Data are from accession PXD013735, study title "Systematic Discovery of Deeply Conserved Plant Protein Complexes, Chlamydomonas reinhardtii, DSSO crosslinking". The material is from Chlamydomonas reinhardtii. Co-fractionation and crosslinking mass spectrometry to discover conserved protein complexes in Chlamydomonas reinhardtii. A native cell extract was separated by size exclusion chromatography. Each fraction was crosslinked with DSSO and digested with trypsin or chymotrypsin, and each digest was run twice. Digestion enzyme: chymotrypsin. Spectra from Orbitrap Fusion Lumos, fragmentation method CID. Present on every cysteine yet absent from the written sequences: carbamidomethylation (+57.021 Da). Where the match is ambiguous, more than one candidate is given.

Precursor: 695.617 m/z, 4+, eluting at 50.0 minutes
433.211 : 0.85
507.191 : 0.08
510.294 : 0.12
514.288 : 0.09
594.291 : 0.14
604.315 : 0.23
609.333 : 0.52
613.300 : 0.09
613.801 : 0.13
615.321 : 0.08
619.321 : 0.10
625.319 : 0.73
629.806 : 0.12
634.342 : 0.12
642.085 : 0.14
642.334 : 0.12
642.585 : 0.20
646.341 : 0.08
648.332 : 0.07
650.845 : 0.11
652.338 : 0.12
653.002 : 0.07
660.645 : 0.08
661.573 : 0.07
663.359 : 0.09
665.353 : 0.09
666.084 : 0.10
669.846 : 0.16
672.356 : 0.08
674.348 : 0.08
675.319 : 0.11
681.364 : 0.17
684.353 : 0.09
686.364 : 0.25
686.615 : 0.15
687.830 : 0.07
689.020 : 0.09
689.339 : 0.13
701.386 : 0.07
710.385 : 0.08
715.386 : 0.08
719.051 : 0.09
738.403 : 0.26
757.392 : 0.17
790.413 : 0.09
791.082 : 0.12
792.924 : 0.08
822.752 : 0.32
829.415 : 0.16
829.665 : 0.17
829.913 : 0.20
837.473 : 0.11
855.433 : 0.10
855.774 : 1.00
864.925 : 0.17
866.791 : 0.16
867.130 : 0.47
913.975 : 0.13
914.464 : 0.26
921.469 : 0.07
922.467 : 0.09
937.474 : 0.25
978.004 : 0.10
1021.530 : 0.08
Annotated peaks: [(510.29, "y4"), (625.32, "y5"), (738.40, "y6"), (837.47, "y7"), (822.75, "y23+++"), (855.77, "y24+++"), (642.09, "y24++++"), (648.33, "b19+++"), (1021.53, "b20++"), (719.05, "b21+++"), (757.39, "b22+++"), (790.41, "b23+++"), (866.79, "b25+++"), (642.33, "y24++++ isotope"), (642.59, "y24++++ 2nd isotope"), (867.13, "b25+++ isotope")]
Top candidate: TLVGEEAREQAAKDKSSAAVIDVTKY (confidence 0.90)
Intensity explained: 38%
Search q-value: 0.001
Taxon: Chlamydomonas reinhardtii
Neutral mass: 2778.439 Da